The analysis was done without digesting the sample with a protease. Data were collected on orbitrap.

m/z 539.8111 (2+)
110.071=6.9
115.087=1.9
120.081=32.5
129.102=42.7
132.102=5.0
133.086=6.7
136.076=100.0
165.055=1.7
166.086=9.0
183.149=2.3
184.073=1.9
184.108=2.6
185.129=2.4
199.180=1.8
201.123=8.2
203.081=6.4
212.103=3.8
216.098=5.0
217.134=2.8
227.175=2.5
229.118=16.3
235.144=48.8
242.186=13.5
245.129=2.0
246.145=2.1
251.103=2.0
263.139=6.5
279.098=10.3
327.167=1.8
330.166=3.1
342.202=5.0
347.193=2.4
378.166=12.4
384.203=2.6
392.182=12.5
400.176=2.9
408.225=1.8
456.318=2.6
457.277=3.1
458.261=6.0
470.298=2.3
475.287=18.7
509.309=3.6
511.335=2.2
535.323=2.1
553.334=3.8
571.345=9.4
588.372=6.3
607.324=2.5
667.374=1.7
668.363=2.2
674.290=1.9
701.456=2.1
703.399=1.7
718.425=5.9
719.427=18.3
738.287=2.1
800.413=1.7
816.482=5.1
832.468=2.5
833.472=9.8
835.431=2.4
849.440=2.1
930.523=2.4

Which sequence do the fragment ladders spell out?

The precursor at m/z 539.8111 with charge 2+ has a neutral mass of 1077.608 Da.

y ladder, starting at 19.018 for water plus a proton, read from the C-terminus:
y1 132.102: +113.084 = L/I
y2 246.145: +114.043 = N
y3 347.193: +101.048 = T
y4 475.287: +128.094 = K
y5 588.372: +113.085 = L/I
y6 701.456: +113.084 = L/I
y7 816.482: +115.026 = D
Difference between MH+ and the last y ion: 262.13 = tentatively V + Y, order unknown

b fragments, read from the N-terminus, starting with one proton (1.007):
b2 263.139: +262.132 = tentatively V + Y, order unknown
b3 378.166: +115.027 = D
b 833.472: +455.306 = a gap of unknown composition
From the last b ion up to MH+ less water: 227.13 = tentatively A + R, or L/I + N, or Q + V, order unknown

Together the steps give <gap 262.132>DLLKTNL, with each open stretch written as its mass. Any L could be I.

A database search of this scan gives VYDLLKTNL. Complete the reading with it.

- VY: calculated 262.132, observed 262.132
Peptide mass: 1077.607 Da (calculated).

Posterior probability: 99%
Interpreted peaks:
132.102: y1
136.076: imm Y
199.180: internal-LL-28
216.098: internal-TN
227.175: internal-LL
229.118: y2-17
235.144: a2
242.186: internal-LK
245.129: b2-18
246.145: y2
251.103: internal-YD-28
263.139: b2
279.098: internal-YD
330.166: y3-17
342.202: internal-DLL
347.193: y3
378.166: b3
392.182: internal-YDL
456.318: internal-LLKT
457.277: y4-18
458.261: y4-17
470.298: internal-DLLK
475.287: y4
571.345: y5-17
588.372: y5
701.456: y6
816.482: y7
833.472: b7